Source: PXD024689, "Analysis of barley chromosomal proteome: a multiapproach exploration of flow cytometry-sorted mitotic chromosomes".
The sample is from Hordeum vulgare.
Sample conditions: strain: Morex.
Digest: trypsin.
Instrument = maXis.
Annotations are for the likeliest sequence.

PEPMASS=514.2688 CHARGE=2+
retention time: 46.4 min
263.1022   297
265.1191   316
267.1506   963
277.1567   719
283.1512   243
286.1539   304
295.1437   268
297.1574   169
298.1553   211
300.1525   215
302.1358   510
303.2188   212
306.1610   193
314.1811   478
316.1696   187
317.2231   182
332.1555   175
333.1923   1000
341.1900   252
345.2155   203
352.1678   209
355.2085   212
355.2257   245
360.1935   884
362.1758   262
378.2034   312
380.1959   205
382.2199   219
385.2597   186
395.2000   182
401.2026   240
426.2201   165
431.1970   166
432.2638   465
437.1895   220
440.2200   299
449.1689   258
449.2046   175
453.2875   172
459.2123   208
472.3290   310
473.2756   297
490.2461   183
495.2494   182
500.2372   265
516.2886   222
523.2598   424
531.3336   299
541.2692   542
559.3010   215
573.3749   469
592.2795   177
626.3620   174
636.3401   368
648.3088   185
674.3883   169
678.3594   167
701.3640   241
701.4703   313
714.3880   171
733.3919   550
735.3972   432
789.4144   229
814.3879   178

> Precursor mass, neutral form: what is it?
It comes to 1026.523 Da, via (m/z − 1.00728) × 2.

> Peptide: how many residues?
The peptide has 8 residues.

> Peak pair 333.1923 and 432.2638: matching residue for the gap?
The spacing of 99.0715 matches valine (V), whose residue mass is 99.0684.

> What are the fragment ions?
mz,ion
333.19,y2 +WK
432.26,y3 +V
531.33,y4 +V
733.39,y6 +SD
295.14,b2 +FF
316.17,y2-NH3
267.15,a2

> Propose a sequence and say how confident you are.
FFSDVVWK
Estimated confidence: 95%
Competing matches: nothing close

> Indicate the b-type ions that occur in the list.
b2.

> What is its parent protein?
ArsA/GET3 Anion-transporting ATPase-like domain-containing protein (LOC123426916, A0A8I6WVE1), residues 364 to 371.

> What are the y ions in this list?
y2, y3, y4 and y6.

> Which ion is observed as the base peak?
The signal at m/z 333.1923 is annotated y2: the last 2 residues (WK), charge 1+.